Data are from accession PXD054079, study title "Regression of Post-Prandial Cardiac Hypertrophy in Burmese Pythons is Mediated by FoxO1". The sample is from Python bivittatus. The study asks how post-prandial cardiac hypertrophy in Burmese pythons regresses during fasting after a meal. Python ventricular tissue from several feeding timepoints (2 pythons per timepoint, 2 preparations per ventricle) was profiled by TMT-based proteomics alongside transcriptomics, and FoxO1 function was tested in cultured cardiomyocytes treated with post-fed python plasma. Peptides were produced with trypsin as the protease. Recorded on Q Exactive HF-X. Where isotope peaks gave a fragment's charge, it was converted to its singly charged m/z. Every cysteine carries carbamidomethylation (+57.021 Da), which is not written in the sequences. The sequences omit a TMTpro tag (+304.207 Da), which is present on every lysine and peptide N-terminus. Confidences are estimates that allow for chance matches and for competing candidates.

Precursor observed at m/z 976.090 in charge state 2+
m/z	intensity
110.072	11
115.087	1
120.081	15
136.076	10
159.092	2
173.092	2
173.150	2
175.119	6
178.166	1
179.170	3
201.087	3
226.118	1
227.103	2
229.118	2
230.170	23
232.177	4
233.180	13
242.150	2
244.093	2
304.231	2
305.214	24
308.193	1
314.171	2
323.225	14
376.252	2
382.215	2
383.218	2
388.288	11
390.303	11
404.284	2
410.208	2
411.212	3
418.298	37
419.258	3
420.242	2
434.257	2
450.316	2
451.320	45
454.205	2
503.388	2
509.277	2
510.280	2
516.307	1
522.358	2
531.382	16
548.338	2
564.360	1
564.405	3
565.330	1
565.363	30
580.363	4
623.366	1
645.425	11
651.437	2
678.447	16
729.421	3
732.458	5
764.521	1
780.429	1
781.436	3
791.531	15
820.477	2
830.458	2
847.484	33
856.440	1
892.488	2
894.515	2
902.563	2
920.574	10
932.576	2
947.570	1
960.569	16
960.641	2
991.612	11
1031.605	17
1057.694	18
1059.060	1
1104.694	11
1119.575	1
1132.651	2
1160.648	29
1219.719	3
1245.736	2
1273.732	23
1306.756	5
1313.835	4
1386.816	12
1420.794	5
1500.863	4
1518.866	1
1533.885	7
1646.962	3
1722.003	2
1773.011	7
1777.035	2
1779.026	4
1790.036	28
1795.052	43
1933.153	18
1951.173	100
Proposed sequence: LLNSDLAELINK
Confidence: firm
Mods: only the fixed ones | Formula: C75[13C]14H153N17[15N]4O26 | Matched intensity: 62% | Cleavages seen: 11 of 11 | Source protein: Focal adhesion kinase 1 (PTK2, A0A9F2QWC1) | Precursor neutral mass: 1950.165 Da | Order taken from the database: none
Fragment ions:
ion	m/z
precursor	1951.173
y1	451.320
b1	418.298
b5	847.484
y2	565.363
b8	1160.648
whole tag	305.214
b9	1273.732
b7	1031.605
b6	960.569
b2	531.382
y3	678.447
y4	791.531
b10	1386.816
a1	390.303
y7	1104.694
y6	991.612
b3	645.425
y5	920.574
y11	1533.885
y9	1306.756
y10	1420.794
b4	732.458
b11	1500.863
y8	1219.719
int AE	201.087
a2	503.388
y2-NH3	548.338
a8	1132.651
y5-H2O	902.563
int LAE	314.171
a6	932.576
b5-NH3	830.458
int DL	229.118
a9	1245.736
int AE-CO	173.092